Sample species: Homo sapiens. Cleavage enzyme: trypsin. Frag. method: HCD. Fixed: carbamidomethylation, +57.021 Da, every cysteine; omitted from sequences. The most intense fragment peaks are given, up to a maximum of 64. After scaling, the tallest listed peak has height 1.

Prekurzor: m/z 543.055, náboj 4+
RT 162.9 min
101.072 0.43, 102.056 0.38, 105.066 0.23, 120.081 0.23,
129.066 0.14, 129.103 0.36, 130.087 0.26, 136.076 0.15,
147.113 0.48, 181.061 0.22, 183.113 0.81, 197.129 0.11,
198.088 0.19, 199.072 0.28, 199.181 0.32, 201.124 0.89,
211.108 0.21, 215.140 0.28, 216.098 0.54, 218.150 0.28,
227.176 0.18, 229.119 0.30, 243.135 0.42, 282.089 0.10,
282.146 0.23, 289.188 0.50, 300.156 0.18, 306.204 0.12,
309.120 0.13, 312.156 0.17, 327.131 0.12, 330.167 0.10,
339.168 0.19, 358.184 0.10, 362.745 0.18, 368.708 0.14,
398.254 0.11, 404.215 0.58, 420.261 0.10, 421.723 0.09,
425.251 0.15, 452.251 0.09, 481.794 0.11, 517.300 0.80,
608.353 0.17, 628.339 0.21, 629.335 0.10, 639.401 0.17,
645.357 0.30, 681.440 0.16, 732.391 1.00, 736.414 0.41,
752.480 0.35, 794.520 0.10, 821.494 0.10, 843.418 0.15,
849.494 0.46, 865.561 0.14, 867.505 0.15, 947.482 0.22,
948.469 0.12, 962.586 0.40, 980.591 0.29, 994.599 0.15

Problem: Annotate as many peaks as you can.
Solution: [(147.113, "y1 +K"), (218.150, "y2 +A"), (289.188, "y3 +A"), (404.215, "y4 +D"), (517.300, "y5 +L"), (645.357, "y6 +Q"), (732.391, "y7 +S"), (947.482, "y9 +SQ"), (229.119, "b2 +EV"), (300.156, "b3 +A"), (867.505, "b8"), (980.591, "b9 +L"), (129.103, "y1-18"), (130.087, "y1-17"), (358.184, "y7-17^2"), (843.418, "y8-17"), (421.723, "y8-18^2"), (211.108, "b2-18"), (282.146, "b3-18"), (339.168, "b4-18"), (452.251, "b5-18"), (608.353, "b6-18"), (736.414, "b7-18"), (368.708, "b7-18^2"), (849.494, "b8-18"), (425.251, "b8-18^2"), (962.586, "b9-18"), (481.794, "b9-18^2"), (102.056, "a1"), (201.124, "a2"), (129.066, "internal AG"), (198.088, "internal SQ-18"), (199.181, "internal LL-28"), (215.140, "internal LE-28"), (216.098, "internal SQ"), (227.176, "internal LL"), (243.135, "internal LE"), (312.156, "internal LES-18"), (330.167, "internal LES"), (398.254, "internal LRQ"), (101.072, "immonium Q")]

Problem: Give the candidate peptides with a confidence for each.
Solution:
#1 EVAGLRQLLLESQSQLDAAK, probability 0.99

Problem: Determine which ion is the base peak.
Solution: The signal at m/z 732.391 corresponds to y7, namely the last 7 residues (SQLDAAK), charge 1+.

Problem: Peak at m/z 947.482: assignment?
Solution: Ion y9 is the peak at m/z 947.482: the last 9 residues (SQSQLDAAK), charge 1+.